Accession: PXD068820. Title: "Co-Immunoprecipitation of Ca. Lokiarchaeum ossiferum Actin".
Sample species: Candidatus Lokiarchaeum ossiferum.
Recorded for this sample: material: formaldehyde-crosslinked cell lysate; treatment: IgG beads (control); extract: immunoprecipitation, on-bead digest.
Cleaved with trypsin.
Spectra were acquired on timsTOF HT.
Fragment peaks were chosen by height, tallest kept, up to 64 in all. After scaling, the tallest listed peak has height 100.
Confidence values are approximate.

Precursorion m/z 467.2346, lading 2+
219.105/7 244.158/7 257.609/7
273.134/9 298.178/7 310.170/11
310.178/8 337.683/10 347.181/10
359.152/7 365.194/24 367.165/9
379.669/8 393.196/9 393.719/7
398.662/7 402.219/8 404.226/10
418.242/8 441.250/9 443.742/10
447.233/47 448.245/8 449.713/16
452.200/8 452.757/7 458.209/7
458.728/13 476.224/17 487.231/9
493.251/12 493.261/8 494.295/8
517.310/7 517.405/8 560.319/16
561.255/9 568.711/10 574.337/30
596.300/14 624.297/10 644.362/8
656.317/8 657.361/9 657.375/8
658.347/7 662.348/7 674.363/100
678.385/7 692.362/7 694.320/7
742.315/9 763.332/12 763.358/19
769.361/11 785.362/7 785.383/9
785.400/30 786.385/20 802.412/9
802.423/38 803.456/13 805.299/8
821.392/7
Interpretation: MQNLHYK, 99%
Modified residues: none; Calculated mass: 932.4538 Da; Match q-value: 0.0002; Protein: Aminopeptidase (NEF87_002582, A0ABY6HVA7); Organism: Candidatus Lokiarchaeum; Observed mass: 932.455 Da; Residues whose order the peaks leave open: Y6-K7
Identified fragments:
y2: 310.178
y5(2+): 337.683
internal NLH: 365.194
y6-17(2+): 393.196
y3: 447.233
precursor-17(2+): 458.728
b4: 487.231
internal QNLH: 493.251
y4: 560.319
a5: 596.300
b5: 624.297
y5: 674.363
y6-17: 785.400
y6: 802.423